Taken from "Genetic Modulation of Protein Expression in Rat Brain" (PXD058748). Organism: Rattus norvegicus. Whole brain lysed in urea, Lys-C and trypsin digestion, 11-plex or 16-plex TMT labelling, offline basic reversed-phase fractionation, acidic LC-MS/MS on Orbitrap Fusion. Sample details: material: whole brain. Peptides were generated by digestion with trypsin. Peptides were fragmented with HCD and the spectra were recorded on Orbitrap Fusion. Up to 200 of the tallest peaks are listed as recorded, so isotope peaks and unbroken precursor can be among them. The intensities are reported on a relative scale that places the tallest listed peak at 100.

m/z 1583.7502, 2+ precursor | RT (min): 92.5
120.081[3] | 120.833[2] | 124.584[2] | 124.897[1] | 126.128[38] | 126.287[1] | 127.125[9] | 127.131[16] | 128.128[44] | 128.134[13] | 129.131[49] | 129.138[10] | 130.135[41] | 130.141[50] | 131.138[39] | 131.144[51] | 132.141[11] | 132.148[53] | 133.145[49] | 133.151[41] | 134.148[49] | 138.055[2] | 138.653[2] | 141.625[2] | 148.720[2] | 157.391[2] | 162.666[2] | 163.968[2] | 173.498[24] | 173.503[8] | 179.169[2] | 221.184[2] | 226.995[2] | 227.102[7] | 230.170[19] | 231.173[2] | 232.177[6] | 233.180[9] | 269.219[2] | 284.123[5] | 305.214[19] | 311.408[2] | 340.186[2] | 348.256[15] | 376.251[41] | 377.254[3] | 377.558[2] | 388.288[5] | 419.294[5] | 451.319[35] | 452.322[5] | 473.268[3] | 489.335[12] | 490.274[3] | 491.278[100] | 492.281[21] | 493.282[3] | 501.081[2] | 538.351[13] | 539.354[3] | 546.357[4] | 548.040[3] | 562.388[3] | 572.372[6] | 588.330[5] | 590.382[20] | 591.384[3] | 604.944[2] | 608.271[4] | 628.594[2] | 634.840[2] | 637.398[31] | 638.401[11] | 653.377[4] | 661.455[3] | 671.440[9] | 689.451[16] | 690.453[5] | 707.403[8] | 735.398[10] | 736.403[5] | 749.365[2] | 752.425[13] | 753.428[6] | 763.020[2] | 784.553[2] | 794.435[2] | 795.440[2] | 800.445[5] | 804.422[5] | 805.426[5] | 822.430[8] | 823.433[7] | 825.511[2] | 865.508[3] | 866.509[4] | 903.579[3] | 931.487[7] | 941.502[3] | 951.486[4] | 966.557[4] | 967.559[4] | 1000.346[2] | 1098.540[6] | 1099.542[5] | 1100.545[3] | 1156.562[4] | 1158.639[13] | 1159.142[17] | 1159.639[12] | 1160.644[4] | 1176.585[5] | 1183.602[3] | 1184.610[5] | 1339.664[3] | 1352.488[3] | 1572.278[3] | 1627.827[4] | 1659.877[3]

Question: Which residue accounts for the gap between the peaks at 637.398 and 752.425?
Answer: The gap amounts to 115.027; the matching residue is aspartate (D) at residue mass 115.027.

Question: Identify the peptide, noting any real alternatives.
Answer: [TMTpro]-ADPFSFEGPEIVDC[Carbamidomethyl]DGC[Carbamidomethyl]TIDWK[TMTpro] - confident

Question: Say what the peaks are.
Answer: immonium F at 120.081 | reporter at 126.128 | reporter at 127.125 | reporter at 127.131 | reporter at 128.128 | reporter at 128.134 | reporter at 129.131 | reporter at 129.138 | reporter at 130.135 | reporter at 130.141 | reporter at 131.138 | reporter at 131.144 | reporter at 132.141 | reporter at 132.148 | reporter at 133.145 | reporter at 133.151 | reporter at 134.148 | int PE at 227.102 | int EGP at 284.123 | tag ion at 305.214 | int PEI at 340.186 | a(1)+ at 348.256 | b(1)+ at 376.251 | b(1)+ isotope at 377.254 | y(1)+ at 451.319 | y(1)+ isotope at 452.322 | b(2)-H2O+ at 473.268 | b(2)+ at 491.278 | b(2)+ isotope at 492.281 | b(2)+ 2nd isotope at 493.282 | b(3)+ at 588.330 | int PFSFE at 608.271 | y(2)+ at 637.398 | y(2)+ isotope at 638.401 | a(4)+ at 707.403 | b(4)+ at 735.398 | b(4)+ isotope at 736.403 | y(3)+ at 752.425 | y(3)+ isotope at 753.428 | a(5)+ at 794.435 | a(5)+ isotope at 795.440 | b(5)-H2O+ at 804.422 | b(5)-H2O+ isotope at 805.426 | b(5)+ at 822.430 | b(5)+ isotope at 823.433 | y(4)+ at 865.508 | b(6)-H2O+ at 951.486 | y(5)+ at 966.557 | y(5)+ isotope at 967.559 | b(7)+ at 1098.540 | b(7)+ isotope at 1099.542 | b(7)+ 2nd isotope at 1100.545 | y(7)+ at 1183.602

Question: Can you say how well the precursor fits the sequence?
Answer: Error -2.0 ppm vs. calculated m/z 1583.7533.

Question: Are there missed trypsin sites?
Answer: The peptide contains none.

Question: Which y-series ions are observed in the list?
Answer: y1, y2, y3, y4, y5 and y7.